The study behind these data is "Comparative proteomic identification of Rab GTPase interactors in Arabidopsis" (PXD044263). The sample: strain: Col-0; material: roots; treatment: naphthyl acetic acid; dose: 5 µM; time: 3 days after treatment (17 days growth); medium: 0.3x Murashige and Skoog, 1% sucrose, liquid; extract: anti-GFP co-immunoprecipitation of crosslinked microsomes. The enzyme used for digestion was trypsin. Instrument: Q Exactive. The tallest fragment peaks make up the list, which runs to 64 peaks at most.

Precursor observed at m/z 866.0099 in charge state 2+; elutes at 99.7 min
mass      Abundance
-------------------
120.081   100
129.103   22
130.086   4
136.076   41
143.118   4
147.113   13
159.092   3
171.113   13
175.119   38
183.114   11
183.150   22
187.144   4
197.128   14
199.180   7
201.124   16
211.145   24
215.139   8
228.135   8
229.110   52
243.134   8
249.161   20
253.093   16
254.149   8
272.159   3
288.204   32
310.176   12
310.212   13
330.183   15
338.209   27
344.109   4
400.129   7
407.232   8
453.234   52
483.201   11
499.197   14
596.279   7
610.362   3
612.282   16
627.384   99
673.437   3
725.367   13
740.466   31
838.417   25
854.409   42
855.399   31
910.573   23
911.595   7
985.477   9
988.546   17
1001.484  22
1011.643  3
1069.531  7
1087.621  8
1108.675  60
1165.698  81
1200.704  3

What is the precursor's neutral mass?
1730.005 Da. Working: subtract the proton mass 1.00728 from the m/z, then multiply by 2.

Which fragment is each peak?
y5 627.384; y11 1165.698; y10 1108.675; b4 453.234; y1 175.119; y2 288.204; y6 740.466; b3 338.209; internal LP 211.145; y8 910.573; internal LP-CO 183.150; a2 197.128; internal LG 171.113; a3 310.212; internal LE 243.134; internal LE-CO 215.139; internal TGL-H2O 254.149; internal LG-CO 143.118; y5-NH3 610.362; internal TGL 272.159

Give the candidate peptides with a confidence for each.
(-17.03)-QLIDLGPTGLLPLEIR
Match confidence: near certain

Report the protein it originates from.
Selenium-binding protein 1 (SBP1, O23264), residues 257 to 272 (other genes whose proteins hold it: 3).

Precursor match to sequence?
From the calculated m/z, 866.0062, an error of +4.3 ppm follows.

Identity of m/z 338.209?
m/z 338.209 is labelled b3, which refers to the first 3 residues (QLI), charge 1+.